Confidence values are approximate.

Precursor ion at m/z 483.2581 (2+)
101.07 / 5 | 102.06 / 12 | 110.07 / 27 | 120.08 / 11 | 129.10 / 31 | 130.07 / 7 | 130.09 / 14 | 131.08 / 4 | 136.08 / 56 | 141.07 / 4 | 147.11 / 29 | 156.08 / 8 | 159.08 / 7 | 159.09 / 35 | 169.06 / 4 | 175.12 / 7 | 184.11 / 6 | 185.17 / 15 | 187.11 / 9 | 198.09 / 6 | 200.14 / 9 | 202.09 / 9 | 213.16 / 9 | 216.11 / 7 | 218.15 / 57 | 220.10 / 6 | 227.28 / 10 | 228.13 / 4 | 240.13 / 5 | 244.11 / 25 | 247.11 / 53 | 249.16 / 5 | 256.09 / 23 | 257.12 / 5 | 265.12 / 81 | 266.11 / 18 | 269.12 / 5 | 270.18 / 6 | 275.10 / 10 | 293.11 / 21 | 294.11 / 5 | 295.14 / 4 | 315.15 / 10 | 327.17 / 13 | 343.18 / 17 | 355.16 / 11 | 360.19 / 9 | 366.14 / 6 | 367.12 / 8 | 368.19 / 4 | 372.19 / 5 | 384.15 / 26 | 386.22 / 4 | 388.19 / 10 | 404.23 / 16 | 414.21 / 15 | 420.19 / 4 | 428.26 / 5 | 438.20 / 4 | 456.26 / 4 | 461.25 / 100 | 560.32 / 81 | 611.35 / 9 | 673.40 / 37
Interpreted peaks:
y1 +K	147.11
y2 +A	218.15
y3 +W	404.23
y4 +G	461.25
y5 +V	560.32
y6 +I	673.40
b2 +EY	293.11
y1-H2O	129.10
y1-NH3	130.09
y2-H2O	200.14
y3-H2O	386.22
b2-H2O	275.10
b3-H2O	388.19
a1	102.06
a2	265.12
int IV-CO	185.17
int IV	213.16
int GW-CO	216.11
int GW	244.11
int IVG	270.18
int GWA	315.15
int VGW	343.18
int VGWA	414.21
int IVGW	456.26
immonium Y	136.08
immonium W	159.09
Hits:
#1 EYIVGWAK (prob. 0.99)
Elemental formula: C47H68N10O12 | Precursor mass error: -0.2 ppm | Intensity explained: 67% | Bonds covered: 6 of 7 | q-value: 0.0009 | Termini: one end was not made by the enzyme | Stretches of unproven order: E1-Y2

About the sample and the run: Protein cleavage by trypsin. Dissociation method: HCD.